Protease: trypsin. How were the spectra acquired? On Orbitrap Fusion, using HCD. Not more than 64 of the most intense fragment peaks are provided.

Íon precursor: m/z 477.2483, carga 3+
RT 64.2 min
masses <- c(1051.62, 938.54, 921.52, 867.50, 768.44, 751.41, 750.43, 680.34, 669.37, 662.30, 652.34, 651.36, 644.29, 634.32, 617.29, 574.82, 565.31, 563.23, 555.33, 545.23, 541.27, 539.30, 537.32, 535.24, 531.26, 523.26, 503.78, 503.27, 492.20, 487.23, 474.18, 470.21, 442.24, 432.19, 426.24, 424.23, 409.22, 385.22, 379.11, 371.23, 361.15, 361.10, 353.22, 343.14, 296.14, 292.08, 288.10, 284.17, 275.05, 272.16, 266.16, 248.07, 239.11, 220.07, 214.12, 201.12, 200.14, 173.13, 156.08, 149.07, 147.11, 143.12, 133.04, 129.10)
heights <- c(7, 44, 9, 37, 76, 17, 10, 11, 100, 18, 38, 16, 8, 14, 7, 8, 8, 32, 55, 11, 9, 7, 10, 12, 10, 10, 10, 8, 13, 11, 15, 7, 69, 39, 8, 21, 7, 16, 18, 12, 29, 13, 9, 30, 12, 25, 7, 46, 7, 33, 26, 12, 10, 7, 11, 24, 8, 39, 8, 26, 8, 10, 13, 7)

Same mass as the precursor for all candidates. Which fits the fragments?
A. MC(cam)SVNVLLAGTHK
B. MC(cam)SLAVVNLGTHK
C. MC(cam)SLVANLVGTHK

Best fit: B

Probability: 99%
Fragment ions:
129.10 → y1-H2O
133.04 → immonium C(cam)
147.11 → y1
173.13 → internal SL-CO
201.12 → internal SL
214.12 → internal VN
220.07 → internal C(cam)S-CO
239.11 → internal TH
248.07 → internal C(cam)S
266.16 → y2-H2O
272.16 → internal SLA
284.17 → y2
292.08 → b2
296.14 → internal GTH
343.14 → internal C(cam)SL-H2O
361.10 → b3-H2O
361.15 → internal C(cam)SL
371.23 → internal SLAV
379.11 → b3
385.22 → y3
409.22 → internal LGTH
424.23 → y4-H2O
432.19 → internal C(cam)SLA
442.24 → y4
474.18 → b4-H2O
492.20 → b4
535.24 → a5
537.32 → y5-H2O
545.23 → b5-H2O
555.33 → y5
563.23 → b5
644.29 → b6-H2O
651.36 → y6-H2O
652.34 → y6-NH3
662.30 → b6
669.37 → y6
750.43 → y7-H2O
751.41 → y7-NH3
768.44 → y7
867.50 → y8
921.52 → y9-NH3
938.54 → y9
1051.62 → y10